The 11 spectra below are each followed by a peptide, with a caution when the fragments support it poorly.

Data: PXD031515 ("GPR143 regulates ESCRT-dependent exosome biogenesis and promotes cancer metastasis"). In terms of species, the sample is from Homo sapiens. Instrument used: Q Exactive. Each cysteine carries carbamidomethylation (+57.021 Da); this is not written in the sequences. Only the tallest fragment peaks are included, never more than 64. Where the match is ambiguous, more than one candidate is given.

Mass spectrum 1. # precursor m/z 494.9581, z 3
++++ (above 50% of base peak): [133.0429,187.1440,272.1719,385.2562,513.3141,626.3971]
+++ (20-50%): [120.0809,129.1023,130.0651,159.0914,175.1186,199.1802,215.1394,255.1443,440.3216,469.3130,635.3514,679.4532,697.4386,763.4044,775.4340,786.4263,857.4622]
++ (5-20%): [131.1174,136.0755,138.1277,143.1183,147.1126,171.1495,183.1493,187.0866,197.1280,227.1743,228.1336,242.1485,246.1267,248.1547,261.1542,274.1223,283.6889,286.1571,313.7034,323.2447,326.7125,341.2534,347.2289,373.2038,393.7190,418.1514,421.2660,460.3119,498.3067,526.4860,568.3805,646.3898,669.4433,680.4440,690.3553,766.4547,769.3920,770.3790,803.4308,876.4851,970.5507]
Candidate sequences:
#1 KLVVWACLQLPR [99%]
Precursor mass error: -1.1 ppm; Intensity explained: 54%; Order not fixed by the main ion series: K1-V3
Assigned peaks: 175.1186 (y1), 272.1719 (y2), 385.2562 (y3), 513.3141 (y4), 786.4263 (y6), 393.7190 (y6²⁺), 341.2534 (b3), 440.3216 (b4), 626.3971 (b5), 313.7034 (b5²⁺), 697.4386 (b6), 857.4622 (b7), 970.5507 (b8), 255.1443 (y2-NH3), 769.3920 (y6-NH3), 323.2447 (b3-H2O), 669.4433 (a6), 242.1485 (internal LQ), 246.1267 (internal CL-CO), 274.1223 (internal CL), 286.1571 (internal VW), 418.1514 (internal WAC), 498.3067 (internal LVVW), 133.0429 (immonium C(cam)), 159.0914 (immonium W)

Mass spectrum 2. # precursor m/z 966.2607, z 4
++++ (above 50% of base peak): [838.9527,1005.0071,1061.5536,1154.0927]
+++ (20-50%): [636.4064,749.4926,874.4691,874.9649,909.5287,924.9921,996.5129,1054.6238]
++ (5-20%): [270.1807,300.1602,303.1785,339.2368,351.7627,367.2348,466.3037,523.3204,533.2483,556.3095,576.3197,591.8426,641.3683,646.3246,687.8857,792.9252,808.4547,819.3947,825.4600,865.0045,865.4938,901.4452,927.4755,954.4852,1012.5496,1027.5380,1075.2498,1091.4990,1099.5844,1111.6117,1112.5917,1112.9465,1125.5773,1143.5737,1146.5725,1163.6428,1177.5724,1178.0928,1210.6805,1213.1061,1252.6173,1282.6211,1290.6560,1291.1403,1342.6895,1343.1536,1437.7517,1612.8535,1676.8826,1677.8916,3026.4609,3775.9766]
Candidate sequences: unknown

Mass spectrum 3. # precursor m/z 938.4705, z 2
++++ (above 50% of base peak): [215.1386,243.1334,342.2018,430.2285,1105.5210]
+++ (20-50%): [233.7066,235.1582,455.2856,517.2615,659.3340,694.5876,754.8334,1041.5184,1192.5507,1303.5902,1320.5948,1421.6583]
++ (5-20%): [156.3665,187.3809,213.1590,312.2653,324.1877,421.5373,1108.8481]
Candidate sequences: unassigned

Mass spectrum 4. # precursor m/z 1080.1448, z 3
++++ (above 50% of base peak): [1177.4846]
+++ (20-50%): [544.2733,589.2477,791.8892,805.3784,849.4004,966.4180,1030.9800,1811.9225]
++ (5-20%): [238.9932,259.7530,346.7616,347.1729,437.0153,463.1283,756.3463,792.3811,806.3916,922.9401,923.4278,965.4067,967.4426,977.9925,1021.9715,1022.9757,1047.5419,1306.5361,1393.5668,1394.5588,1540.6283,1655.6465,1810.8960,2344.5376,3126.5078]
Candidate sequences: unassigned

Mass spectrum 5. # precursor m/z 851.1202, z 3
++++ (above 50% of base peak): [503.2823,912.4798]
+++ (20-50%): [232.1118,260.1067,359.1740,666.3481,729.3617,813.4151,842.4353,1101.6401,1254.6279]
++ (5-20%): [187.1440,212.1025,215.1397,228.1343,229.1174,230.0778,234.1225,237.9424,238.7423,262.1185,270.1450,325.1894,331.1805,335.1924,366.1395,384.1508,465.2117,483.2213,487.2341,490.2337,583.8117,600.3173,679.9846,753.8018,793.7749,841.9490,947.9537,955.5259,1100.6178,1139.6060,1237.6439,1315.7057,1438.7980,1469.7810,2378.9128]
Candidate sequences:
#1 CVVQLELIQTIDNIVFYPATSK [99%]
Precursor mass error: -0.6 ppm; Intensity explained: 71%; Order not fixed by the main ion series: C1-V2, Q9-I11, N13-I14, P18-A19, T20-K22
Assigned peaks: 335.1924 (y3), 503.2823 (y5), 666.3481 (y6), 813.4151 (y7), 912.4798 (y8), 1139.6060 (y10), 1254.6279 (y11), 260.1067 (b2), 359.1740 (b3), 487.2341 (b4), 600.3173 (b5), 729.3617 (b6), 842.4353 (b7), 955.5259 (b8), 232.1118 (a2), 331.1805 (a3), 187.1440 (internal TI-CO), 215.1397 (internal TI), 228.1343 (internal VQ), 229.1174 (internal ID), 230.0778 (internal DN), 270.1450 (internal PAT)

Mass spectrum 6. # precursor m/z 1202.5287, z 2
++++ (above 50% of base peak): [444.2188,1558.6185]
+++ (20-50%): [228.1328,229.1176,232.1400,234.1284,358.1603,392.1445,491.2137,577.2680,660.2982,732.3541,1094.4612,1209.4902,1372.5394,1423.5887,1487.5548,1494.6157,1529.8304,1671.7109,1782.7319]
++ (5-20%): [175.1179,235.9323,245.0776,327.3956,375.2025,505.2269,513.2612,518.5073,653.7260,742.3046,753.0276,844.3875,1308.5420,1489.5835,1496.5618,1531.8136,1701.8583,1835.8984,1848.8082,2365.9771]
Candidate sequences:
#1 IDEFVQLADYDWTM(ox)SEPDGR via the M+1 peak [99%]
Intensity explained: 71%; Order not fixed by the main ion series: I1-D2, V5-Q6, W12-M14, S15-E16, P17-D18
Assigned peaks: 175.1179 (y1), 232.1400 (y2), 444.2188 (y4), 660.2982 (y6), 1094.4612 (y9), 1209.4902 (y10), 1372.5394 (y11), 1487.5548 (y12), 1558.6185 (y13), 1671.7109 (y14), 229.1176 (b2), 358.1603 (b3), 505.2269 (b4), 732.3541 (b6), 844.3875 (y8-CH4SO), 1308.5420 (y11-CH4SO), 1423.5887 (y12-CH4SO), 1494.6157 (y13-CH4SO), 1782.7319 (y15-NH3), 228.1328 (internal VQ), 245.0776 (internal DE), 375.2025 (internal FVQ), 392.1445 (internal DEF), 491.2137 (internal DEFV)

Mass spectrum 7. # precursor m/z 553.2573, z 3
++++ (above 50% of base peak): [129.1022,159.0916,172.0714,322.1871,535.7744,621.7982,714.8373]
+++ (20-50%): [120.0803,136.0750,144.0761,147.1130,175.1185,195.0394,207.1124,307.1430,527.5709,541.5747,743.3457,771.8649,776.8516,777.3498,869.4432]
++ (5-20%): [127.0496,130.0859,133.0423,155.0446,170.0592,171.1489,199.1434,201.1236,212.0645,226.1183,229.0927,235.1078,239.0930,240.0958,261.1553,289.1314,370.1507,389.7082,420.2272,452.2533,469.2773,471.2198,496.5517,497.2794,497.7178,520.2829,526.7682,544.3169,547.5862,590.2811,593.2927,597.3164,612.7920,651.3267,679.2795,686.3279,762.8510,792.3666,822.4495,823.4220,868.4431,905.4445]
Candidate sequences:
#1 NGGWGDIRDHELCK via the M+1 peak [99%]
Intensity explained: 52%; Order not fixed by the main ion series: I7-D9, H10-E11
Assigned peaks: 147.1130 (y1), 307.1430 (y2), 420.2272 (y3), 686.3279 (y5), 535.7744 (y8²⁺), 593.2927 (y9²⁺), 621.7982 (y10²⁺), 714.8373 (y11²⁺), 743.3457 (y12²⁺), 771.8649 (y13²⁺), 172.0714 (b2), 229.0927 (b3), 129.1022 (y1-H2O), 130.0859 (y1-NH3), 289.1314 (y2-H2O), 526.7682 (y8-H2O²⁺), 612.7920 (y10-H2O²⁺), 762.8510 (y13-H2O²⁺), 155.0446 (b2-NH3), 212.0645 (b3-NH3), 144.0761 (a2), 133.0423 (immonium C(cam)), 159.0916 (immonium W)

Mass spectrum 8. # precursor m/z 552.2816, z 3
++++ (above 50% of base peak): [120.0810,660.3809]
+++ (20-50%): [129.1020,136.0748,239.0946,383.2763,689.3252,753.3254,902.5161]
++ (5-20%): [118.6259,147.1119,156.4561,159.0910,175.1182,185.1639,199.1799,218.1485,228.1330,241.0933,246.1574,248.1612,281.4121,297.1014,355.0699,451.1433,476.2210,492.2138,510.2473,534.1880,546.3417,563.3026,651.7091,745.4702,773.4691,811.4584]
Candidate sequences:
#1 RLLYNLEMEQM(ox)AK [70%]
#2 RLLYNLEM(ox)EQMAK [25%]
Assigned peaks for the first candidate: 147.1119 (y1), 218.1485 (y2), 753.3254 (y6), 383.2763 (b3), 546.3417 (b4), 660.3809 (b5), 773.4691 (b6), 902.5161 (b7), 129.1020 (y1-H2O), 476.2210 (y4-NH3), 689.3252 (y6-CH4SO), 745.4702 (a6), 228.1330 (internal NL), 136.0748 (immonium Y)

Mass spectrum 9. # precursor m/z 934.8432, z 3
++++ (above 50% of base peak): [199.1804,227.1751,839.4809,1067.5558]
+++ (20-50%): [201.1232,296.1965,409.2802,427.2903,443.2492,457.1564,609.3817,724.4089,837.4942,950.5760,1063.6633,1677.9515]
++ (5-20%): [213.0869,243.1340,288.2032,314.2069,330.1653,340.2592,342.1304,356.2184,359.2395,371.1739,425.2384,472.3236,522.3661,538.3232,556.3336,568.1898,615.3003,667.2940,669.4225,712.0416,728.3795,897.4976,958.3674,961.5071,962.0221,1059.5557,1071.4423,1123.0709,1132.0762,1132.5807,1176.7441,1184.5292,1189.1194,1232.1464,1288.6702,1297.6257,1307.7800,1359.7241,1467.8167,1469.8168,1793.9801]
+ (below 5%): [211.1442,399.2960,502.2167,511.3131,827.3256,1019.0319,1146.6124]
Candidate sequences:
#1 LILSLEPDEDPLCMLLLIDHLALR [99%]
Precursor mass error: +0.2 ppm; Intensity explained: 86%; Order not fixed by the main ion series: E9-D10, P11-L12, L23-R24
Assigned peaks: 288.2032 (y2), 359.2395 (y3), 472.3236 (y4), 609.3817 (y5), 724.4089 (y6), 837.4942 (y7), 950.5760 (y8), 1063.6633 (y9), 1176.7441 (y10), 1307.7800 (y11), 1467.8167 (y12), 1677.9515 (y14), 839.4809 (y14²⁺), 961.5071 (y16²⁺), 1019.0319 (y17²⁺), 1067.5558 (y18²⁺), 1132.0762 (y19²⁺), 1288.6702 (y22²⁺), 227.1751 (b2), 340.2592 (b3), 427.2903 (b4), 669.4225 (b6), 1123.0709 (y19-H2O²⁺), 409.2802 (b4-H2O), 522.3661 (b5-H2O), 199.1804 (a2), 399.2960 (a4), 201.1232 (internal LS), 211.1442 (internal PL), 213.0869 (internal PD), 243.1340 (internal LE), 296.1965 (internal ILS-H2O), 314.2069 (internal ILS), 330.1653 (internal SLE), 342.1304 (internal EPD), 371.1739 (internal PLC), 443.2492 (internal LSLE), 457.1564 (internal PDED), 502.2167 (internal PLCM), 615.3003 (internal PLCML), 667.2940 (internal PDEDPL), 728.3795 (internal PLCMLL), 962.0221 (y16²⁺ 13C), 1132.5807 (y19²⁺ 13C)

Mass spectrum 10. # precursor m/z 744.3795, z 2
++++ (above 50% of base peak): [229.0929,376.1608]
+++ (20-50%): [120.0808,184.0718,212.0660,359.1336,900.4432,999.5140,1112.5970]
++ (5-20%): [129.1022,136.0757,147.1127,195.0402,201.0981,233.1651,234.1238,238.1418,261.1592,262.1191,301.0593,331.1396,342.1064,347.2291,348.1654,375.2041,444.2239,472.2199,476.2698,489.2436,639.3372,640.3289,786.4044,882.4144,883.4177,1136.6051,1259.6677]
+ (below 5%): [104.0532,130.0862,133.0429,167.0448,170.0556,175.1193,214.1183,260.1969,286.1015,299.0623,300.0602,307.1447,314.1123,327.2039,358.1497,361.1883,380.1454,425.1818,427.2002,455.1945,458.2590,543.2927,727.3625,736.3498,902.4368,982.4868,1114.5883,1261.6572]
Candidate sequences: unassigned

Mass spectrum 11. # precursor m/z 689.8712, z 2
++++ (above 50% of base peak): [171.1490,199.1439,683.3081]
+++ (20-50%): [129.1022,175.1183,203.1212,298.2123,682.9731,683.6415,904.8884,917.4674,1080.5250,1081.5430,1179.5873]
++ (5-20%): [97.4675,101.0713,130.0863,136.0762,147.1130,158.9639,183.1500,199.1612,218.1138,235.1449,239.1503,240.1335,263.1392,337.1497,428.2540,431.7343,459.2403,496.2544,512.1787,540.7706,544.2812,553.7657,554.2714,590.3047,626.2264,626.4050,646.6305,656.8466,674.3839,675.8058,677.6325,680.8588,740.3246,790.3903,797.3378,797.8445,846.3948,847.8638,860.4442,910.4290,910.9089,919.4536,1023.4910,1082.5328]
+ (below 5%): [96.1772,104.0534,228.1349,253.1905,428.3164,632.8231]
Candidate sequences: unknown